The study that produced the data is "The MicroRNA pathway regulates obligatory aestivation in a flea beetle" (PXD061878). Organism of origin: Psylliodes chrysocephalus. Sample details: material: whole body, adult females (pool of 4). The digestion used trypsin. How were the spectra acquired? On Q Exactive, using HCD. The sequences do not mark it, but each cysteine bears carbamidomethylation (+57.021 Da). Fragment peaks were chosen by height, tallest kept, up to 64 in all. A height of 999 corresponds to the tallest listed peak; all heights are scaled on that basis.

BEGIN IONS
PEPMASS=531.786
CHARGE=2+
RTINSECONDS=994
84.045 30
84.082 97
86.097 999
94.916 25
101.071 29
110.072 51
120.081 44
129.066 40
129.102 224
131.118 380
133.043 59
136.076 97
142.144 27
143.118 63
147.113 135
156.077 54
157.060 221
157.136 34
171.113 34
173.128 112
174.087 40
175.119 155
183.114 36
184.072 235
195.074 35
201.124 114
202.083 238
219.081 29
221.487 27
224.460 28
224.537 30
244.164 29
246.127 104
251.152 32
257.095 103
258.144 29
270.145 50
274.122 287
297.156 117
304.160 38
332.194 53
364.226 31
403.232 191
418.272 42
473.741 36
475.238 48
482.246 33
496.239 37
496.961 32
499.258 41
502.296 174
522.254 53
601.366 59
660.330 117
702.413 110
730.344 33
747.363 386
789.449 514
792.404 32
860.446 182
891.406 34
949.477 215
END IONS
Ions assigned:
147.11	y1+
332.19	y3+
403.23	y4+
502.30	y5+
601.37	y6+
702.41	y7+
789.45	y8+
949.48	y9+
475.24	y9++
274.12	b2+
660.33	b6+
129.10	y1-H2O+
258.14	y2-NH3+
246.13	a2+
129.07	internal-AG
143.12	internal-VA-CO
171.11	internal-VA
173.13	internal-TV-CO
183.11	internal-TV-H2O
201.12	internal-TV
84.05	Imm-Q-NH3
84.08	Imm-K-NH3
86.10	Imm-L/I
101.07	Imm-Q
133.04	Imm-C(cam)
Top candidate: ICSTVVAGQK
Chance of being right: 0.99
PTMs: only the fixed ones
Chemical formula: C44H79N13O15S
Cleavages seen: 8 of 9
Protein match: Uncharacterized protein (PSYICH_LOCUS14360, A0A9P0GFZ1)
Organism: Psylliodes chrysocephalus
Measured neutral mass: 1061.557 Da
Order taken from the database: G8-Q9